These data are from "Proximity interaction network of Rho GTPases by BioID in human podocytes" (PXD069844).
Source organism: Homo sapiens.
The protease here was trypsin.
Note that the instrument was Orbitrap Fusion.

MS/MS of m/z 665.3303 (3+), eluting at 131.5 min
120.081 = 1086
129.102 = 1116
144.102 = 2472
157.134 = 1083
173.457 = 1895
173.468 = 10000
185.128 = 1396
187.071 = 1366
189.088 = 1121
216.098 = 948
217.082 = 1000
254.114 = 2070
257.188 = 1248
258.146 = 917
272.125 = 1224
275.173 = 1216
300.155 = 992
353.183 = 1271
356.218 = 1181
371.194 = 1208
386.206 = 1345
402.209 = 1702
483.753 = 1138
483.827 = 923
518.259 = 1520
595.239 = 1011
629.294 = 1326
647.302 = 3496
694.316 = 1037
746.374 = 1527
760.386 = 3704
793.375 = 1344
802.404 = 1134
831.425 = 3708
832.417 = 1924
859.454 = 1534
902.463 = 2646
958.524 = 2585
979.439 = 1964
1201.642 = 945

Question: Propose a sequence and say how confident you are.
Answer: DTSQYVVGELAALENEQK 0.99

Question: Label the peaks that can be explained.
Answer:
ion	m/z
y1-H2O	129.10
a2	189.09
b2	217.08
y2-NH3	258.15
y2	275.17
GEL internal	300.16
GELA internal	371.19
y3-H2O	386.21
y4	518.26
b5	595.24
y5-H2O	629.29
y5	647.30
y6	760.39
b7	793.38
y7	831.43
y8	902.46
b9	979.44

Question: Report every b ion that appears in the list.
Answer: b2, b5, b7 and b9.

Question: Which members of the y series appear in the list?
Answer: y2, y4, y5, y6, y7 and y8.

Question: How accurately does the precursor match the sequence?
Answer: The theoretical value, m/z 665.3286, yields a relative error of +2.5 ppm.

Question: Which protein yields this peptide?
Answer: EH domain-binding protein 1 (EHBP1, Q8NDI1), residues 1069 to 1086.